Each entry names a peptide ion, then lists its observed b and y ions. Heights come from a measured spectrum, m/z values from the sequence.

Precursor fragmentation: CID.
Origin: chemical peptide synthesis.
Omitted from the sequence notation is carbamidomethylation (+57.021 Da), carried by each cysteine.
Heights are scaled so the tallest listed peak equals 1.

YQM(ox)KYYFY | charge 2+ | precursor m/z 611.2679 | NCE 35
182.081, Intensität 0.120 <y1+>
292.129, Intensität 0.241 <b2+>
329.150, Intensität 0.506 <y2+>
439.165, Intensität 0.133 <b3+>
447.197, Intensität 0.072 <b6++>
465.707, Intensität 0.024 <y6++>
492.213, Intensität 0.072 <y3+>
520.731, Intensität 1.000 <b7++>
529.736, Intensität 0.205 <y7++>
567.260, Intensität 0.084 <b4+>
655.276, Intensität 0.024 <y4+>
730.323, Intensität 0.169 <b5+>
783.371, Intensität 0.145 <y5+>
893.386, Intensität 0.663 <b6+>
930.407, Intensität 0.542 <y6+>
1040.455, Intensität 0.626 <b7+>
1058.465, Intensität 0.024 <y7+>

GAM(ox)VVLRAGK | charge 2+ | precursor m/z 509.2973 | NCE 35
147.113, Intensität 0.020 <y1+>
204.134, Intensität 0.070 <y2+>
275.171, Intensität 0.150 <y3+>
276.101, Intensität 0.340 <b3+>
372.215, Intensität 0.070 <b7++>
375.170, Intensität 0.260 <b4+>
407.734, Intensität 0.010 <b8++>
431.272, Intensität 0.450 <y4+>
436.245, Intensität 0.100 <b9++>
445.268, Intensität 1.000 <y8++>
474.238, Intensität 0.260 <b5+>
480.787, Intensität 0.090 <y9++>
544.357, Intensität 0.830 <y5+>
587.322, Intensität 0.090 <b6+>
643.425, Intensität 0.950 <y6+>
742.493, Intensität 0.610 <y7+>
743.423, Intensität 0.310 <b7+>
814.460, Intensität 0.130 <b8+>
871.482, Intensität 0.190 <b9+>
889.529, Intensität 0.180 <y8+>

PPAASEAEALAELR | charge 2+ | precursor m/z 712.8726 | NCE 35
266.150, Intensität 0.100 <b3+>
288.203, Intensität 0.540 <y2+>
337.187, Intensität 0.190 <b4+>
417.246, Intensität 0.100 <y3+>
424.219, Intensität 0.070 <b5+>
488.283, Intensität 0.280 <y4+>
553.262, Intensität 0.140 <b6+>
601.367, Intensität 0.260 <y5+>
624.299, Intensität 0.100 <b7+>
664.346, Intensität 1.000 <y13++>
672.404, Intensität 0.560 <y6+>
753.341, Intensität 0.190 <b8+>
801.446, Intensität 0.480 <y7+>
824.378, Intensität 0.130 <b9+>
872.484, Intensität 0.850 <y8+>
937.463, Intensität 0.140 <b10+>
1001.526, Intensität 0.390 <y9+>
1008.500, Intensität 0.070 <b11+>
1088.558, Intensität 0.690 <y10+>
1137.542, Intensität 0.340 <b12+>
1159.595, Intensität 0.530 <y11+>
1230.632, Intensität 0.410 <y12+>
1250.626, Intensität 0.030 <b13+>
1327.685, Intensität 0.280 <y13+>